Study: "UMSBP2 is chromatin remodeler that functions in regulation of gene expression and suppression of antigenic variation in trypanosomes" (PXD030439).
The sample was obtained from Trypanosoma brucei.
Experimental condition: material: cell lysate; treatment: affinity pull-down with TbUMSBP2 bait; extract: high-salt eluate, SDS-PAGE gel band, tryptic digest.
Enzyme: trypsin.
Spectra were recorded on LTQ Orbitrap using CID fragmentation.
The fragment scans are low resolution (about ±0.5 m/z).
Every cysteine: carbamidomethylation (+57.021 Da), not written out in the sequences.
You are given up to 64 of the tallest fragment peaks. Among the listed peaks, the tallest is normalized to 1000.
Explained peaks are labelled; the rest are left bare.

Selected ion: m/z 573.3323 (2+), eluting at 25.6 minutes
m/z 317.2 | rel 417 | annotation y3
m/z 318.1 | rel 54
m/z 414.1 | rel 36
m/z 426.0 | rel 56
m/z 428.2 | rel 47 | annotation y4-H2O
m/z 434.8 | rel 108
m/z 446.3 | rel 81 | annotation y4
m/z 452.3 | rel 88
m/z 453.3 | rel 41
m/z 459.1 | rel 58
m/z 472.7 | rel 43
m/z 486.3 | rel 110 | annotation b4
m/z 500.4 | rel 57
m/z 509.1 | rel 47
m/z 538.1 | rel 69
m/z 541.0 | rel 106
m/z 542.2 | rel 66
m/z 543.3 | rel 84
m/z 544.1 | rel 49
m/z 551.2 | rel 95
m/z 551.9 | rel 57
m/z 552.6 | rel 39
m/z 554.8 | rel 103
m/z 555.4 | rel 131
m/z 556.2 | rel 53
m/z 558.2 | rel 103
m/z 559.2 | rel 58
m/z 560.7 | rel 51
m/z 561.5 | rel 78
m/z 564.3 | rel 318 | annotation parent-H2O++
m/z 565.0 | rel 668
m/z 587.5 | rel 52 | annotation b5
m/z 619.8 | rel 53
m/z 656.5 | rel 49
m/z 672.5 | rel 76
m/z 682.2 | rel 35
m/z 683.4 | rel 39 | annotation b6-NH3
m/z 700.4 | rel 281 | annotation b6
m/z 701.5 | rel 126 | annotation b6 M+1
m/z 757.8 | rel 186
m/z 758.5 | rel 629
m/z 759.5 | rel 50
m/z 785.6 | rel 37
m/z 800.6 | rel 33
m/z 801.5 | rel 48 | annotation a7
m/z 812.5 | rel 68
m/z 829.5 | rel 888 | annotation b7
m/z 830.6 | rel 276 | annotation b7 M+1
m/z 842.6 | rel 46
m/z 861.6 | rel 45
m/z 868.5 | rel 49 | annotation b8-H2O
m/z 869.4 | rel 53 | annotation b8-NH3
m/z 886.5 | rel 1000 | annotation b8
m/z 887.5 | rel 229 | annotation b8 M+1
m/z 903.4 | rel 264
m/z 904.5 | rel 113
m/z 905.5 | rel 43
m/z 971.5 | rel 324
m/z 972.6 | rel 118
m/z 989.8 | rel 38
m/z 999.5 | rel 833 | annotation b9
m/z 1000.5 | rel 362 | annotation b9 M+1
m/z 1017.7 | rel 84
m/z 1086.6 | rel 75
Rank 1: RESLTLEGIK - 99%
Precursor error: +4.2 ppm; Intensity explained: 52%; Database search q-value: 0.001